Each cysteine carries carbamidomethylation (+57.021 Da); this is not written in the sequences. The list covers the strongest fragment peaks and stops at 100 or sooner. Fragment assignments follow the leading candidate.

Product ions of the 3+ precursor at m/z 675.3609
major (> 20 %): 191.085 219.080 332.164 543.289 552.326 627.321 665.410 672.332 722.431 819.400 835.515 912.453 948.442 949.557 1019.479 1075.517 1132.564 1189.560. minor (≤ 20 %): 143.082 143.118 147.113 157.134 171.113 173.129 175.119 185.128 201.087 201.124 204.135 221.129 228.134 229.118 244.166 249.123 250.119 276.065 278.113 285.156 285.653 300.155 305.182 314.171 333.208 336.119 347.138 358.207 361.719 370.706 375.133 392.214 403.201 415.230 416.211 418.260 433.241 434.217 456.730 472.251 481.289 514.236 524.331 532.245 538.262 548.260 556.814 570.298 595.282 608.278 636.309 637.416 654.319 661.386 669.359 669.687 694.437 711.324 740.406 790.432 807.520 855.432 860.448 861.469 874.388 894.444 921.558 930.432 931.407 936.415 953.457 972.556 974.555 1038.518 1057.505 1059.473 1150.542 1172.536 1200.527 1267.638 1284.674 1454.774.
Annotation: none made
Ranking: no reliable match
Neutral mass: 2023.061 Da

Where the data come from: Sample origin: Cupriavidus necator H16. Conditions of this sample: strain: H16 (DSM 428); genome: GCA_000009285.2; material: whole cells; setting: chemostat steady state; medium: minimal medium, ammonium limitation (fructose carbon source); dilution rate: 0.25 per hour. The proteins had been digested by trypsin. Tandem mass spectra were obtained on Q Exactive HF by means of HCD fragmentation.